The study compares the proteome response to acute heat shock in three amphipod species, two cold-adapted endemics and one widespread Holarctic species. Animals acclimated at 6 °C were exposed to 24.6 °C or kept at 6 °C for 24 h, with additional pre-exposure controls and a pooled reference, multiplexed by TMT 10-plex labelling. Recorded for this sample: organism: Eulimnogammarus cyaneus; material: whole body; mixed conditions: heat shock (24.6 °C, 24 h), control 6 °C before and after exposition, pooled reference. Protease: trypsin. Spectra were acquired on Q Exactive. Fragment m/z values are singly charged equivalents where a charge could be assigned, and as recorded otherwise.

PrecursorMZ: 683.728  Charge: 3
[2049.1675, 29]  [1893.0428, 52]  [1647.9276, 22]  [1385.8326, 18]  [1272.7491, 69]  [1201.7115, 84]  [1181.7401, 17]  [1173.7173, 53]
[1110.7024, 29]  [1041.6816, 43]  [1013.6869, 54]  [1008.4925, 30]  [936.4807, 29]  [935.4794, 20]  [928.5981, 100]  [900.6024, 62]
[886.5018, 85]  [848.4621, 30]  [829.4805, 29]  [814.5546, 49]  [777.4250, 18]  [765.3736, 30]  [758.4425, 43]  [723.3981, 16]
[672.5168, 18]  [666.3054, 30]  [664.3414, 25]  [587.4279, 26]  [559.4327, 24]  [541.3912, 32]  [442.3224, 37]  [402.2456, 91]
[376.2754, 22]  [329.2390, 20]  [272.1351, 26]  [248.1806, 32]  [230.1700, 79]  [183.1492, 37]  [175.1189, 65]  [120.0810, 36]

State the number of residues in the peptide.
A total of 13 residues.

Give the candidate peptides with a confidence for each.
(+229.16)-K(+229.16)LNNLC(+57.02)AIFDINR, very strong

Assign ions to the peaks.
120.0810 is Imm-F, 175.1189 is y1, 230.1700 is intact tag, 272.1351 is y2-NH3, 402.2456 is y3, 559.4327 is a1, 587.4279 is b1, 664.3414 is y5, 672.5168 is a2, 758.4425 is b9-NH3++, 777.4250 is y6, 814.5546 is b3, 848.4621 is y7, 900.6024 is a4, 928.5981 is b4, 1008.4925 is y8, 1013.6869 is a5, 1041.6816 is b5, 1173.7173 is a6, 1201.7115 is b6, 1272.7491 is b7, 1385.8326 is b8, 1647.9276 is b10, 2049.1675 is precursor

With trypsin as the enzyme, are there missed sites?
1, namely after K1.

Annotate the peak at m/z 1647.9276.
The signal at m/z 1647.9276 is annotated b10: the first 10 residues (KLNNLCAIFD), charge 1+.

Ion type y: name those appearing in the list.
y1, y3, y5, y6, y7 and y8.

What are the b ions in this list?
b1, b3, b4, b5, b6, b7, b8 and b10.